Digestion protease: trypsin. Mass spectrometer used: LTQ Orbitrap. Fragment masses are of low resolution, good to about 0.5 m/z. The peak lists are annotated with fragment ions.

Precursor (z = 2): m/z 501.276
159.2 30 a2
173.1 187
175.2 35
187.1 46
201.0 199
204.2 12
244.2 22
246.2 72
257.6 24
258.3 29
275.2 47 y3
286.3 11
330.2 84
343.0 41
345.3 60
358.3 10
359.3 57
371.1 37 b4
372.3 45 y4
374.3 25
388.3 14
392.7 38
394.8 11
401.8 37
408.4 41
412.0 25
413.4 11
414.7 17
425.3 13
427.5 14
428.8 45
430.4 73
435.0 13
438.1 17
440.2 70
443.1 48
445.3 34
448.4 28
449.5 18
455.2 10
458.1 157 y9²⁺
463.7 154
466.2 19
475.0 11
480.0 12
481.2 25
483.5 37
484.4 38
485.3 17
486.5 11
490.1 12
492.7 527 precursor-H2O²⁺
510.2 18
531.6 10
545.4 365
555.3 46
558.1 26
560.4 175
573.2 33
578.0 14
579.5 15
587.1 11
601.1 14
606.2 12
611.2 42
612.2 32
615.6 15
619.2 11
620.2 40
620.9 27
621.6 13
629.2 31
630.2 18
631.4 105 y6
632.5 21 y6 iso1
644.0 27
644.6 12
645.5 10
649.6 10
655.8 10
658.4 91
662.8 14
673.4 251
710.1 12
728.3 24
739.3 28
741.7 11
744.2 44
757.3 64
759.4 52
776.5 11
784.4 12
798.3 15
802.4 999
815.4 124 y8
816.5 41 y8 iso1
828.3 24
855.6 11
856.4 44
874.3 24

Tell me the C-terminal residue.
Residue: lysine (K).

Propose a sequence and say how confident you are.
SVAIQMPAGK
How sure: 0.98

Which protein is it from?
Protein TPR1 (TPR1, Q5NBT9), residues 952 to 961.

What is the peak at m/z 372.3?
The peak at m/z 372.3 is the ion y4, which here means the last 4 residues (PAGK), charge 1+.